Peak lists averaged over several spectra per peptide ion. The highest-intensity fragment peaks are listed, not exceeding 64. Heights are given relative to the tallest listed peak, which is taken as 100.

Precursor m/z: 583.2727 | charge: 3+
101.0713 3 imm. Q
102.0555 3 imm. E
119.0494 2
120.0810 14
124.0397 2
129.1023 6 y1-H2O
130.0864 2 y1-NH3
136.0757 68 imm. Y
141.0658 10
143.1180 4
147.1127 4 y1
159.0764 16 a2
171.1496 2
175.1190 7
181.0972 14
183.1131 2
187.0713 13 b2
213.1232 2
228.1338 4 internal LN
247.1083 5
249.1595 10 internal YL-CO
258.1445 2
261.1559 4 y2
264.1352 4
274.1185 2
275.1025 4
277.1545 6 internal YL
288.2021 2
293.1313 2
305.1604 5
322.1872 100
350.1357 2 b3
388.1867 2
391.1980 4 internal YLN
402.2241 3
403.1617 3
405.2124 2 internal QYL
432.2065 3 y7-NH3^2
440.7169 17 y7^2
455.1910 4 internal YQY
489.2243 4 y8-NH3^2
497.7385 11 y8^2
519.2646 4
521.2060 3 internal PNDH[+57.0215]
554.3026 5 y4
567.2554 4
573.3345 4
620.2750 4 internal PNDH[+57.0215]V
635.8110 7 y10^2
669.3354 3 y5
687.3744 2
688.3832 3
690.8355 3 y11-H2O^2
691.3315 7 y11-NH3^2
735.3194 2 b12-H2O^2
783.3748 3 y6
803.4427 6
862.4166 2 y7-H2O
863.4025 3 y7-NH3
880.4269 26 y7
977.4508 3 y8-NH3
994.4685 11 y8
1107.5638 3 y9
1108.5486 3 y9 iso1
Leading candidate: GEYQYLNPNDH[+57.0215]VNK [0.98]
Modifications: carbamidomethylation on H11
Theoretical neutral mass: 1746.7962 Da
Cleavages seen: 11 of 13
Protein: Aspartate ammonia-lyase (aspA, P0AC38)
Residues: 127-140

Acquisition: This sample is of Escherichia coli origin. The fragments were produced by HCD.